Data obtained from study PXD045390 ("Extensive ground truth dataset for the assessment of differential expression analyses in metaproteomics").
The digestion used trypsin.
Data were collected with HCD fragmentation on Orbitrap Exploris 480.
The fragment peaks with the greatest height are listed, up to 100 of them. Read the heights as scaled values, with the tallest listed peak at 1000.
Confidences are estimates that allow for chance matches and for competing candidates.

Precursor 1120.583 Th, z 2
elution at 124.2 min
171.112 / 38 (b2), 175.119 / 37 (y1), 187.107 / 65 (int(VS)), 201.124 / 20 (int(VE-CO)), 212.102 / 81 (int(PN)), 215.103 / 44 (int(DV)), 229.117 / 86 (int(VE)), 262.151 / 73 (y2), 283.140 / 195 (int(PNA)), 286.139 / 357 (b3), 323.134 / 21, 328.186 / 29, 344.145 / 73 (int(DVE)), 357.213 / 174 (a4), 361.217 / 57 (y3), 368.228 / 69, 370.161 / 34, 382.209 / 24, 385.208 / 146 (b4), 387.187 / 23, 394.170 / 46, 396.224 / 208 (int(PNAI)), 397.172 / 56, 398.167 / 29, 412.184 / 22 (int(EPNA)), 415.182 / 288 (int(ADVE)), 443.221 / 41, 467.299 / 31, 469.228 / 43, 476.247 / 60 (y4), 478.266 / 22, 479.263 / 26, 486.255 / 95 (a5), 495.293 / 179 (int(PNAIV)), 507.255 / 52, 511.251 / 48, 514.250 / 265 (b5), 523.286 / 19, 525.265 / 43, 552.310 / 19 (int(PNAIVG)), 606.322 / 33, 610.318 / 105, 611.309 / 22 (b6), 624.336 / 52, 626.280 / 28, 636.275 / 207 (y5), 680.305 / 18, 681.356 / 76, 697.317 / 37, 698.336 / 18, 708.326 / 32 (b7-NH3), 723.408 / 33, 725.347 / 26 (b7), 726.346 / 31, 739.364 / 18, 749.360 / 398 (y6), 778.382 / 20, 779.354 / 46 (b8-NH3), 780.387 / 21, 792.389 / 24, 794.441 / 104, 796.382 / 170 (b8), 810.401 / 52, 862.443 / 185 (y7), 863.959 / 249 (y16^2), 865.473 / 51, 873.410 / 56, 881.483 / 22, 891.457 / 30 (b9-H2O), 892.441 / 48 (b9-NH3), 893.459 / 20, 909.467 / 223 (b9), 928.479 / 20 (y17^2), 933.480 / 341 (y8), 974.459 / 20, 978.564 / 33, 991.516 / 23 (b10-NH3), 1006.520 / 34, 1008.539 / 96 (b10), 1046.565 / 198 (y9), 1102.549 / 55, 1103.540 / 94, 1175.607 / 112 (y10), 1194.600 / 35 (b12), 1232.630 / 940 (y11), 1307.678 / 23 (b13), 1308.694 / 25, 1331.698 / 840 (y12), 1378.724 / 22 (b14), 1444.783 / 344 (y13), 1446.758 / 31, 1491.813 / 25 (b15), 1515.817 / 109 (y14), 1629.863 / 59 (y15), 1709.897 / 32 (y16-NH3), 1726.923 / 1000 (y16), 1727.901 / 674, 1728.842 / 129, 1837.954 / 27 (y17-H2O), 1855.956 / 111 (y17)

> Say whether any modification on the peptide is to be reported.
Yes (carbamidomethylation on C17).

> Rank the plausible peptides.
* VADVEPNAIVGEIAILC(+57.02)DVSR, very high